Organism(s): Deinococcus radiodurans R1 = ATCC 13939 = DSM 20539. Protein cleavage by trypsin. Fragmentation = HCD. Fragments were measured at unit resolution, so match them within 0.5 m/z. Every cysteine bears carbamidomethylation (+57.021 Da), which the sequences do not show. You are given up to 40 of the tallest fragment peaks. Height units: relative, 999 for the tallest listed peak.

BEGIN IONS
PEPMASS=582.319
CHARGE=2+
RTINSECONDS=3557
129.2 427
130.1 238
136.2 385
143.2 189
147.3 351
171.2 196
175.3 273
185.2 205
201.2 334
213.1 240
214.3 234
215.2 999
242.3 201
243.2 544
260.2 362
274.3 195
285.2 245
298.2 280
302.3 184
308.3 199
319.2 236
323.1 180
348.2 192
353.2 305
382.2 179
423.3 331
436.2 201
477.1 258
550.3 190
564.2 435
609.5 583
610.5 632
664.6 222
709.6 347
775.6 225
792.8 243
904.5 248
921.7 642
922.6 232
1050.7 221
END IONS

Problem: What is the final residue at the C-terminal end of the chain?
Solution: K (lysine).

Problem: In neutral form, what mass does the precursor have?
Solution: By the relation M = (m/z − 1.00728) × 2, M is 1162.623 Da.

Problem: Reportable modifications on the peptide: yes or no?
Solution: None to report.

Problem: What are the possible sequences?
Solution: LEEQLQYLK
Conf.: 99%

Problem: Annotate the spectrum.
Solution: 129.2 -> y1-18 | 136.2 -> immonium Y | 147.3 -> y1 | 215.2 -> a2 | 242.3 -> y2-18 | 243.2 -> b2 | 260.2 -> y2 | 423.3 -> y3 | 664.6 -> y5 | 775.6 -> y6-17 | 904.5 -> b7 | 921.7 -> y7 | 922.6 -> y7 isotope | 1050.7 -> y8

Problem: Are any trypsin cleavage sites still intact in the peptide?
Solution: Zero.

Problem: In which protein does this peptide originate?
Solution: Transcription elongation factor GreA (greA, Q9RV68), residues 16 to 24.

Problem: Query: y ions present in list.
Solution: y1, y2, y3, y5, y7 and y8.

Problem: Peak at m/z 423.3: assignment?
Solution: Identity of m/z 423.3: y3 - the last 3 residues (YLK), charge 1+.